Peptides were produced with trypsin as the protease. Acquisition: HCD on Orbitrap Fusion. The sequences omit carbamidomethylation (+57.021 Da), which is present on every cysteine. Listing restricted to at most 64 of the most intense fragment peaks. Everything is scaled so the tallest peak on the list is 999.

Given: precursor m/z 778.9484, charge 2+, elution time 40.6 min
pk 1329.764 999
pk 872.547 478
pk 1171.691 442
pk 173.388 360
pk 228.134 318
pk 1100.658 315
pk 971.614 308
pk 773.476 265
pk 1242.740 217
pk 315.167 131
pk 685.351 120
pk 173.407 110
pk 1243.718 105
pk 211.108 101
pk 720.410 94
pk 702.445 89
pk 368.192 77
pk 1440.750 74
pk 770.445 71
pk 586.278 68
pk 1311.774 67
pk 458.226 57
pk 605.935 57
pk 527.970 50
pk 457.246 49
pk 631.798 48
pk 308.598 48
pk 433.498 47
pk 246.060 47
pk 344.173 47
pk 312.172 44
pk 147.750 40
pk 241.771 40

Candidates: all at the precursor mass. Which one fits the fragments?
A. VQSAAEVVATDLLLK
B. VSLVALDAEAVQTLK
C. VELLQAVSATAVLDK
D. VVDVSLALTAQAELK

Option: A; peptide: VQSAAEVVATDLLLK.

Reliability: 0.99
Matched peaks:
m/z 211.108: b2-NH3
m/z 228.134: b2
m/z 315.167: b3
m/z 368.192: b4-H2O
m/z 457.246: b5
m/z 586.278: b6
m/z 685.351: b7
m/z 702.445: y6
m/z 720.410: y14-H2O^2
m/z 770.445: p-NH3^2
m/z 773.476: y7
m/z 872.547: y8
m/z 971.614: y9
m/z 1100.658: y10
m/z 1171.691: y11
m/z 1242.740: y12
m/z 1329.764: y13